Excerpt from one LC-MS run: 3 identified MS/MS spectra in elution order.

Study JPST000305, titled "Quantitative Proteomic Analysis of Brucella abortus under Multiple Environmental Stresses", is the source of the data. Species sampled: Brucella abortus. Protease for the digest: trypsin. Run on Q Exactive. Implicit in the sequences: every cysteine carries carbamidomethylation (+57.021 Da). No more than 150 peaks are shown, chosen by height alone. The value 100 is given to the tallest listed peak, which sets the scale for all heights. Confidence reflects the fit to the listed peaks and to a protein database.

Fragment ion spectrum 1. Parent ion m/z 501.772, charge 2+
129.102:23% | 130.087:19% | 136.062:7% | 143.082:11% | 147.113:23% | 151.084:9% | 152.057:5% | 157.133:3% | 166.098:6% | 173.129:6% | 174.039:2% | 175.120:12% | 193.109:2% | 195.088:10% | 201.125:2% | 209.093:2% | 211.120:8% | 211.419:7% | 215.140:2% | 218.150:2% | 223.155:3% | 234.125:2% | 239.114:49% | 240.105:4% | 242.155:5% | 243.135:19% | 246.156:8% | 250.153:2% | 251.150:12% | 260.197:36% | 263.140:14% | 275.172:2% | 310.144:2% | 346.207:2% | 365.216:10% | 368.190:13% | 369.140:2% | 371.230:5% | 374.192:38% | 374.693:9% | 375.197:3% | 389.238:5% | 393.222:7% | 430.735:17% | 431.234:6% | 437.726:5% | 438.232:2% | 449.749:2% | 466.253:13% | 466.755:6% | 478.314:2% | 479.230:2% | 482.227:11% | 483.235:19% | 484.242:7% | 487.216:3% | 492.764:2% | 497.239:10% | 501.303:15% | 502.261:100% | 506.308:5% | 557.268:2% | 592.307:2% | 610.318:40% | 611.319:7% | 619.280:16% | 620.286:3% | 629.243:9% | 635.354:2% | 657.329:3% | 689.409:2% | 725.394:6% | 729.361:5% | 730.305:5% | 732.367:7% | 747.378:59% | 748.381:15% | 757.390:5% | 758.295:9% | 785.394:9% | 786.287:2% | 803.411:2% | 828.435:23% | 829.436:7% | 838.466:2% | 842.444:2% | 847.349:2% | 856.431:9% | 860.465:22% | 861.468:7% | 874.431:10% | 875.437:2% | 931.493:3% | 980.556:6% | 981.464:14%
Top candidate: AALHLEAGAK, carrying a sodium ion in place of a proton (+21.982 Da) at an undetermined site
Certainty: 0.90
Observed mass: 1001.529 Da
Annotation: y1 (147.113) | y2 (218.150) | y3 (275.172) | y4 (346.207) | y5 (497.239) | y6 (610.318) | y7 (747.378) | y7++ (374.192) | y8 (860.465) | y8++ (430.735) | y9 (931.493) | y9++ (466.253) | b2 (143.082) | b4 (393.222) | b5 (506.308) | b6 (657.329) | b8 (785.394) | b9 (856.431) | y1-H2O (129.102) | y1-NH3 (130.087) | y2-NH3 (201.125) | y6-H2O (592.307) | y7-H2O (729.361) | y8-H2O (842.444) | a5 (478.314) | a9 (828.435) | parent-H2O++ (492.764) | internal LH-CO (223.155) | internal LH (251.150) | y7++ isotope (374.693) | y7++ 2nd isotope (375.197) | y8++ isotope (431.234) | y9++ isotope (466.755) | y6 isotope (611.319) | y7 isotope (748.381) | a9 isotope (829.436) | y8 isotope (861.468)

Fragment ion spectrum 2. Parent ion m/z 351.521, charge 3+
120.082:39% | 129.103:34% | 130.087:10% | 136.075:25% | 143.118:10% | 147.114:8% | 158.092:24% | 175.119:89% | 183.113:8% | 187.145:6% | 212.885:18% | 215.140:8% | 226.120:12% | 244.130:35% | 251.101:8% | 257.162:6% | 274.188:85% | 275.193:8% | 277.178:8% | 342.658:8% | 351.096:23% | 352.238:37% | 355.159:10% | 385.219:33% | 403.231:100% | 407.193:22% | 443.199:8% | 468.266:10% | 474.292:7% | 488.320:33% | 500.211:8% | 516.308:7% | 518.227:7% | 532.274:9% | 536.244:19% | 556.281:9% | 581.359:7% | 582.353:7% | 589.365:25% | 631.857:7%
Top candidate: KDYEIEVR via the M+1 peak
Certainty: 0.99
Chemical formula: C46H74N12O16 | Bonds covered: 5 of 7 | Observed mass: 1051.541 Da (M+1 peak) | Order not shown by the fragments: K1-D2, E4-I5
Annotation: y1 (175.119) | y2 (274.188) | y3 (403.231) | b2 (244.130) | b3 (407.193) | y1-NH3 (158.092) | y2-NH3 (257.162) | y3-H2O (385.219) | b2-H2O (226.120) | b4-H2O (518.227) | imm. Y (136.075) | y2 isotope (275.193)

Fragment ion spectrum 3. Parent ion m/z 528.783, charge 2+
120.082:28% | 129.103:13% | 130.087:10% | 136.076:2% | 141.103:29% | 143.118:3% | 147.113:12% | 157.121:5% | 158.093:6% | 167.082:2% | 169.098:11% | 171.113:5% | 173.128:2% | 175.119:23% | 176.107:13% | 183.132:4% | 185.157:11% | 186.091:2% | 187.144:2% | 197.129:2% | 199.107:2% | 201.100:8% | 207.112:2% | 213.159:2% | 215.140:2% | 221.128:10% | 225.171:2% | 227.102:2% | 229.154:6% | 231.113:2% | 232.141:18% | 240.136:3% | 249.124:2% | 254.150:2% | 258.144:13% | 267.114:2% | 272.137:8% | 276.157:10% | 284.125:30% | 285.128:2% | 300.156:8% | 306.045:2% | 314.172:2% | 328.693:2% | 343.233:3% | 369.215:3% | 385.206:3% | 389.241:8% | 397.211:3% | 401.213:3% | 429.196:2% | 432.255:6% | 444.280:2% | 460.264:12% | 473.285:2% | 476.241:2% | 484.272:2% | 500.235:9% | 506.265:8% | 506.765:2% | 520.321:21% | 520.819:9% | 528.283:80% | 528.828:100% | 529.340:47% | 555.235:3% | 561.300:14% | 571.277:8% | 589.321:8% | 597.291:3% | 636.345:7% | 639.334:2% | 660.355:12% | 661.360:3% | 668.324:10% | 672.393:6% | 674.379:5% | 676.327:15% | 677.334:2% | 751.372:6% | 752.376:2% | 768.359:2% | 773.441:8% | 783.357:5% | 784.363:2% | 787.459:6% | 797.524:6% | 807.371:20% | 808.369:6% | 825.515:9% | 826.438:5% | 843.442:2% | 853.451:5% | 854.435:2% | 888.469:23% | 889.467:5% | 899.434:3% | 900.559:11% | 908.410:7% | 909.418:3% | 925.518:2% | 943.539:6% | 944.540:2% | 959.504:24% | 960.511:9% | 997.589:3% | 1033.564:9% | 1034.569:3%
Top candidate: PADLAEAIEK
Certainty: 0.99
Chemical formula: C46H77N11O17 | Bonds covered: 9 of 9 | Observed mass: 1055.551 Da | Order not shown by the fragments: none
Annotation: y1 (147.113) | y2 (276.157) | y3 (389.241) | y5 (589.321) | y6 (660.355) | y7 (773.441) | y8 (888.469) | y9 (959.504) | b2 (169.098) | b3 (284.125) | b4 (397.211) | b6 (597.291) | b7 (668.324) | y1-H2O (129.103) | y1-NH3 (130.087) | y2-H2O (258.144) | a2 (141.103) | a4 (369.215) | internal ADL (300.156) | internal LAE (314.172) | internal LAEA (385.206) | internal DLAE (429.196) | b3 isotope (285.128) | y6 isotope (661.360) | y8 isotope (889.467) | y9 isotope (960.511)